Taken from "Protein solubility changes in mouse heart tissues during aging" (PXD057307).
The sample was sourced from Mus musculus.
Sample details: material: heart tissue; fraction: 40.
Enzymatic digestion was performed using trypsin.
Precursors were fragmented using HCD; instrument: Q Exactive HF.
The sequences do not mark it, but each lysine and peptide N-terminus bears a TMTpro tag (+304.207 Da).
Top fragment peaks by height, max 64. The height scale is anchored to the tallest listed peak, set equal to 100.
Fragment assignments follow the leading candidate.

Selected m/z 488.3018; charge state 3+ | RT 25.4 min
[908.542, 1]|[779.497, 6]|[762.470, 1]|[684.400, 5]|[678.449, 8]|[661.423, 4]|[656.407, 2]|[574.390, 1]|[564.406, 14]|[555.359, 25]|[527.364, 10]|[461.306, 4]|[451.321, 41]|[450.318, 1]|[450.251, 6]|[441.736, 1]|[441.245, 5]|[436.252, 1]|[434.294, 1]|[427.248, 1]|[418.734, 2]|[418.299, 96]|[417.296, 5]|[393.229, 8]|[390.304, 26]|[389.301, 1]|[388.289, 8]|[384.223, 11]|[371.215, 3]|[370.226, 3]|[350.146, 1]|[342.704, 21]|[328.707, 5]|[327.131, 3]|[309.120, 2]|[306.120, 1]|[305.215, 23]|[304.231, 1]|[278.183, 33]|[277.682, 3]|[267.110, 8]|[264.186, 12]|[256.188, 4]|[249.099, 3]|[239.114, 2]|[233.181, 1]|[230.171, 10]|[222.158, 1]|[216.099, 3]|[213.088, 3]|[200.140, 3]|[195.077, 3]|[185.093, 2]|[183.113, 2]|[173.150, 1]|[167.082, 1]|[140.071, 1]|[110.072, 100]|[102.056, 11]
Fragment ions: 110.072 (H immonium), 418.299 (b1), 451.321 (y1), 278.183 (b2++), 390.304 (a1), 555.359 (b2), 305.215 (intact tag), 342.704 (b3++), 564.406 (y2), 102.056 (E immonium), 384.223 (b4-H2O++), 527.364 (a2), 267.110 (internal HE), 393.229 (b4++), 678.449 (y3), 779.497 (y4), 450.251 (b5++), 441.245 (b5-H2O++), 684.400 (b3), 661.423 (y3-NH3), 249.099 (internal HE-H2O), 216.099 (internal TN), 239.114 (internal HE-CO), 656.407 (a3), 762.470 (y4-NH3), 441.736 (b5-NH3++), 908.542 (y5), 434.294 (y1-NH3)
Possible sequences:
- IHETNLK (confidence 99%)
Formula: C53[13C]14H113N13[15N]4O18
Intensity explained: 84%
Backbone bonds with an ion: 6 of 6
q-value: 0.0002
Taxon: Mus musculus
Measured neutral mass: 1461.884 Da
Stretches of unproven order: none